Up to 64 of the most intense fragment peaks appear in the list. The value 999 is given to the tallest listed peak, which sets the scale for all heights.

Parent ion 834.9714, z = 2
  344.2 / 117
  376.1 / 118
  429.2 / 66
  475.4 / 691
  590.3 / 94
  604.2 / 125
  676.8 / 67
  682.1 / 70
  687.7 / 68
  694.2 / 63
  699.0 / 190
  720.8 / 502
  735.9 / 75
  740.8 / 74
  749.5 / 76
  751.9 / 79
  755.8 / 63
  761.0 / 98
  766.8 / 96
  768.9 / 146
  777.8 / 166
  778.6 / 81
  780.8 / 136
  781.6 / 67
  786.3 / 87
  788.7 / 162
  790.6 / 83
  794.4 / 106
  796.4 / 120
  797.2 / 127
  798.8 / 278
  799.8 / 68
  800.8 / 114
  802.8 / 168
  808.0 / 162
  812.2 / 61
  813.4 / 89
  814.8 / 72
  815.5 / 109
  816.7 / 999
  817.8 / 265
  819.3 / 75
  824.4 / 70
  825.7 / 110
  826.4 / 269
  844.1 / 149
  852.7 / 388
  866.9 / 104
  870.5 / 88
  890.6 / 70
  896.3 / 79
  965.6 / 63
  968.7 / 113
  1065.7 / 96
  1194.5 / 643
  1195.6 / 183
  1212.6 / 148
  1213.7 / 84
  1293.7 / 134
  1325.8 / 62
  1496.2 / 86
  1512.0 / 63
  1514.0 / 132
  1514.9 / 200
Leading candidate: (tmt)-K(gg)ADYFPEVK(tmt) (90%)
Modifications: a TMT 6/10/11-plex tag on the N-terminus, a diglycine remnant of ubiquitin on K1 and a TMT 6/10/11-plex tag on K9; Elemental formula: C72[13C]8H123N15[15N]2O21; Bonds covered: 3 of 8; Precursor neutral mass: 1667.928 Da
Peak assignments: 376.1 is y1; 475.4 is y2; 604.2 is y3; 1065.7 is b6; 1194.5 is b7; 1293.7 is b8; 590.3 is y8-18^2; 825.7 is p-18^2; 1195.6 is b7 13C

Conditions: Taxon: Saccharomyces cerevisiae. Reduction (TCEP), alkylation (iodoacetamide), chloroform-methanol cleanup, trypsin digestion, Sep-Pak desalting, TMT 2-plex labelling, basic-pH C18 fractionation into super-fractions, nano-LC C18 on Orbitrap Fusion/Lumos with CID MS2 ion trap and SPS-HCD MS3 (multinotch). The sample: run type: fraction series; method: TMT 2-plex, multinotch SPS-MS3, Orbitrap Fusion; fraction: super-fraction 6. Fragment tolerance: 0.5 m/z.